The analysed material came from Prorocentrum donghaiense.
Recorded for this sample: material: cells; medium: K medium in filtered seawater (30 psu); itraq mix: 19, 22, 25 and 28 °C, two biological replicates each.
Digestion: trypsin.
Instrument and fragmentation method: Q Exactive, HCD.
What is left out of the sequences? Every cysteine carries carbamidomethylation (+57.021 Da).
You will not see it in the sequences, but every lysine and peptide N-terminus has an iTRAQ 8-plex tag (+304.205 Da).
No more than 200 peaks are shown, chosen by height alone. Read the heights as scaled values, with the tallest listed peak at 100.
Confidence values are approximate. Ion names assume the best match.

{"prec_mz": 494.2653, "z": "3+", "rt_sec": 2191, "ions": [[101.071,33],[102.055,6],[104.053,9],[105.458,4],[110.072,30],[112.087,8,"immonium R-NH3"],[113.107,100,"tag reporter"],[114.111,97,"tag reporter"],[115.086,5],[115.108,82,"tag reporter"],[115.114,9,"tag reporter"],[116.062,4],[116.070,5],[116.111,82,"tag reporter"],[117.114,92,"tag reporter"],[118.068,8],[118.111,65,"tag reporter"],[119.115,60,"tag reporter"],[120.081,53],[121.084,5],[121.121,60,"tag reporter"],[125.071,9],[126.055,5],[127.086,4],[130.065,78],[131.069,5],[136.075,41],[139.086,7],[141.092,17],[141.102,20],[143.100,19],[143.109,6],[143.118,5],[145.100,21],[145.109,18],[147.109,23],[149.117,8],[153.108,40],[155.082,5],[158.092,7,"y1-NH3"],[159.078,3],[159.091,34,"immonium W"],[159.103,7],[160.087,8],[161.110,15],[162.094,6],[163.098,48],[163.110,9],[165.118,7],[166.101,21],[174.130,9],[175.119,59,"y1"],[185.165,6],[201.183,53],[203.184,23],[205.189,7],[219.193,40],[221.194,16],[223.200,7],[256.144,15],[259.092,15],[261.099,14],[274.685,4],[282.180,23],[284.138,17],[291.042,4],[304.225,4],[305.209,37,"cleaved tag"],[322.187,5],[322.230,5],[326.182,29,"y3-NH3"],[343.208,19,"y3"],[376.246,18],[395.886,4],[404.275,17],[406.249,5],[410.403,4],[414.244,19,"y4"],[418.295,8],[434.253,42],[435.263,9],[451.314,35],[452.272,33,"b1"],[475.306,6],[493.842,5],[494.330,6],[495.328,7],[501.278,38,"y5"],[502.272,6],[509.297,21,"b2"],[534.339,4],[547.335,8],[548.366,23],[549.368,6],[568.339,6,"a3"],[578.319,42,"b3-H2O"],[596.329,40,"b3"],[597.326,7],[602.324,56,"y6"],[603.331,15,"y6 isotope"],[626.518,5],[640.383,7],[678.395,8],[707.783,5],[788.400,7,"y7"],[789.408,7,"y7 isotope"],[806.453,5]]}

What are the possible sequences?
FGSPWTSAPAR
Conf.: 0.99
Next best: none

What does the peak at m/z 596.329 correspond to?
The peak at m/z 596.329 comes from b3, that is, the first 3 residues (FGS), charge 1+.

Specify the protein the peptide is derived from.
Reverse transcriptase Ty1/copia-type domain-containing protein (PCOR1329_LOCUS85244, A0ABN9YK40, Prorocentrum cordatum), residues 1345 to 1355.

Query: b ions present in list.
b1, b2 and b3.

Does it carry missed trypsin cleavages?
Zero.